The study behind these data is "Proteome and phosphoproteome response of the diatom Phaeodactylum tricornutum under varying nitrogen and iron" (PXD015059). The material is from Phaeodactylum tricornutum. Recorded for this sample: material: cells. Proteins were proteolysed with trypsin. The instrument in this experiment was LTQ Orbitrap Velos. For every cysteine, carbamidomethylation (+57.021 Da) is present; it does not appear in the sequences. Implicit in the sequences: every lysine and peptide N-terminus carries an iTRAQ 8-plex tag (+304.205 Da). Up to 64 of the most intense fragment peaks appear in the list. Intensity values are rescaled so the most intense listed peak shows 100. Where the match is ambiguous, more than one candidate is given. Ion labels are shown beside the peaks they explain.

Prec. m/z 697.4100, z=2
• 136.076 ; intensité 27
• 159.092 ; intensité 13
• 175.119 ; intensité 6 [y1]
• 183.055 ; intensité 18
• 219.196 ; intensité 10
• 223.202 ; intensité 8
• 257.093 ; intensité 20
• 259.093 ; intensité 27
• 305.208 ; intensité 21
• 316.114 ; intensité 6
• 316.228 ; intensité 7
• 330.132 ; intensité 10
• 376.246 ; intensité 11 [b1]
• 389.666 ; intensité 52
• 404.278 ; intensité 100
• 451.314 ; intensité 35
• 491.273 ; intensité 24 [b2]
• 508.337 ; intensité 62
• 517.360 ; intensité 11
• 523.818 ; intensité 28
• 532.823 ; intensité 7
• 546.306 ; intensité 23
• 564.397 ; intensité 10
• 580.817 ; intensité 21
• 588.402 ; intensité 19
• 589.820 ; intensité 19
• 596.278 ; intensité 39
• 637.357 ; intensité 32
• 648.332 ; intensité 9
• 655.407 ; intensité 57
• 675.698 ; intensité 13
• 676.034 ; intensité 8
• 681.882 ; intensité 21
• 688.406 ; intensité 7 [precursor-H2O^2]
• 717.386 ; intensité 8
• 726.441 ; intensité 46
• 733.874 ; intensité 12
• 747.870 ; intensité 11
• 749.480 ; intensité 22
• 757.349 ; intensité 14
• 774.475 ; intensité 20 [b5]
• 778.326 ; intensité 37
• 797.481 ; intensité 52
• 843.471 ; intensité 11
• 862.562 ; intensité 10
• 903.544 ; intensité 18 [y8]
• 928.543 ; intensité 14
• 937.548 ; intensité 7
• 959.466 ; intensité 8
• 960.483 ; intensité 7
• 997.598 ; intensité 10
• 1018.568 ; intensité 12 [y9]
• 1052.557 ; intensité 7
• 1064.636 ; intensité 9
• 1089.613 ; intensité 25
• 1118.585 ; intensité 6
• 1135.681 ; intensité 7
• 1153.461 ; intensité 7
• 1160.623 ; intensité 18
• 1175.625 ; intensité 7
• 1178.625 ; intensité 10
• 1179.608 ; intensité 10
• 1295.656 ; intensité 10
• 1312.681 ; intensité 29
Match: ADAVLLNFAR - high, 90%
PTMs: only the fixed ones | Molecular formula: C56[13C]7H104N17[15N]O17 | Theoretical neutral mass: 1392.8032 Da | Mass error: +1.6 ppm | Explained intensity: 8% | Backbone bonds with an ion: 4 of 9 | Species: Phaeodactylum tricornutum | Measured neutral mass: 1392.805 Da | Order not fixed by the main ion series: A3-L5, L6-A9